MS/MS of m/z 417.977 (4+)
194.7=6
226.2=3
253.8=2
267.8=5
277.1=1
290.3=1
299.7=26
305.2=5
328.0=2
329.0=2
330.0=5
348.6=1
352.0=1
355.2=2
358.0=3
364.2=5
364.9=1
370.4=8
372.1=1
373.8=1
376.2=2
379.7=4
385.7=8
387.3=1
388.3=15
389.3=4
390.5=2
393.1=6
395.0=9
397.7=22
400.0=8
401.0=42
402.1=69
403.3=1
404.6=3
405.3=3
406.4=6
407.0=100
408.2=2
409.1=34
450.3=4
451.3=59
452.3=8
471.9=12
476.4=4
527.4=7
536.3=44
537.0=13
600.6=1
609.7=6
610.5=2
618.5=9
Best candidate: K(+304.21)NHEEEM(+15.99)K(+304.21)
Confidence: 45%
Not ruled out: (+304.21)-KNHEEEM(+15.99)K(+304.21) (confidence 30%)
The doubt is over which residue is modified.
Peak labels, taking the likeliest candidate: 451.3: y1 | 299.7: y2^2 | 471.9: b5^2 | 536.3: b6^2 | 405.3: a1 | 407.0: b7^3 or b4^2 | 452.3: y1 isotope

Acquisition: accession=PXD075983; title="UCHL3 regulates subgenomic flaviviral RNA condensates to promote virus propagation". The material is from Homo sapiens. Sample details: strain: HEK293; material: streptavidin pulldown of cell lysate; extract: biotinylated proteins (BASU proximity labelling, streptavidin enrichment); mixed conditions: ZIKV sfRNA-BoxB or control RNA motif, Zika virus or mock infection. The sample was digested using trypsin. Instrument: Q Exactive HF; fragmentation: CID. Fragments were measured at unit resolution, so match them within 0.5 m/z.